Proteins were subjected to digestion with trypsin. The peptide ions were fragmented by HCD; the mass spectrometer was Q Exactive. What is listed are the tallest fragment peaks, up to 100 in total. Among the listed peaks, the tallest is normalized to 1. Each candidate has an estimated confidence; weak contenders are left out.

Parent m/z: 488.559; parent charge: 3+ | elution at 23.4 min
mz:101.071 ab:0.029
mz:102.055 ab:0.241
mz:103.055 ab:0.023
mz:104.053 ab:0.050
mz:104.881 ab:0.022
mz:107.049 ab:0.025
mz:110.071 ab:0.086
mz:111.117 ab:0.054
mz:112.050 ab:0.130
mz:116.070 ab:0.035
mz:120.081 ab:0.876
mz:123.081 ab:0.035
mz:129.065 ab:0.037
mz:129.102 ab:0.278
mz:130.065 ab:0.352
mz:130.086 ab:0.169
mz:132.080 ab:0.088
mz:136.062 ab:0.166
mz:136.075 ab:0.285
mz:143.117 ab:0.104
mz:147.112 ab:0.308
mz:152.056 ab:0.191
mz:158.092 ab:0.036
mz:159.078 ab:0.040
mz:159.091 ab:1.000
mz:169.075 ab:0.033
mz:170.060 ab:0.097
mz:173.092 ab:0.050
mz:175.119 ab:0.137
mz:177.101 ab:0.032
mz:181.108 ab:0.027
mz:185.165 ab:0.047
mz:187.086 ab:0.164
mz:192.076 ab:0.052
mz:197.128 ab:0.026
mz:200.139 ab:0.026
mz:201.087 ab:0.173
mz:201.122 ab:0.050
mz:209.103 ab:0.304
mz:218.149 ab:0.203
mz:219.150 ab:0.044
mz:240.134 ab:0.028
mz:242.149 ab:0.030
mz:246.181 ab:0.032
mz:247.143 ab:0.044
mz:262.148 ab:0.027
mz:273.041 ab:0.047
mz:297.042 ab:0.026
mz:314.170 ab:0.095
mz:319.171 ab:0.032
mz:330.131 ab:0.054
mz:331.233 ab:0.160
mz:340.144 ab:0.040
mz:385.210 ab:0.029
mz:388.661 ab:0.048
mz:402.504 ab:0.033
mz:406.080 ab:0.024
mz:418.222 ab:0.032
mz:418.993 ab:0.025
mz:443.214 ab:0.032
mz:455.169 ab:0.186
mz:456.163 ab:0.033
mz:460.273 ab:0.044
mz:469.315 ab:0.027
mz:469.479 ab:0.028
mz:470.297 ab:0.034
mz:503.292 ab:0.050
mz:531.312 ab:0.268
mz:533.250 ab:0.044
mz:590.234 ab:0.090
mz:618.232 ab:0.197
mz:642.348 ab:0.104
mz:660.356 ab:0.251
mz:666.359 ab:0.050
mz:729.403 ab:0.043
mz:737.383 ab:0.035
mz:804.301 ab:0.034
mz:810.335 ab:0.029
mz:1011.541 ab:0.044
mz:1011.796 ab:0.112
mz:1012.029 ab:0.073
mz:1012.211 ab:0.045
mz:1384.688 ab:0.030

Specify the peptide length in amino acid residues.
The peptide is 12 residues long.

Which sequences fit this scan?
  AHMDYWEAELAK 0.99

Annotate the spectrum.
159.091 = Imm-W, 147.112 = y1+, 209.103 = b2+, 136.075 = Imm-Y, 129.102 = y1-H2O+, 531.312 = y5+, 660.356 = y6+, 102.055 = Imm-E, 218.149 = y2+, 618.232 = b5+, 455.169 = b4+, 201.087 = EA internal, 130.086 = y1-NH3+, 331.233 = y3+, 642.348 = y6-H2O+, 314.170 = AEL internal, 590.234 = a5+, 110.071 = Imm-H, 330.131 = EAE internal, 104.053 = Imm-M, 201.122 = y2-NH3+, 173.092 = EA-CO internal, 460.273 = y4+, 340.144 = b3+, 804.301 = b6+, 443.214 = EAEL internal, 385.210 = AELA internal, 181.108 = a2+, 200.139 = y2-H2O+

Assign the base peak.
The peak at m/z 159.091 is Imm-W: the immonium ion of tryptophan.

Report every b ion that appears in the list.
b2, b3, b4, b5 and b6.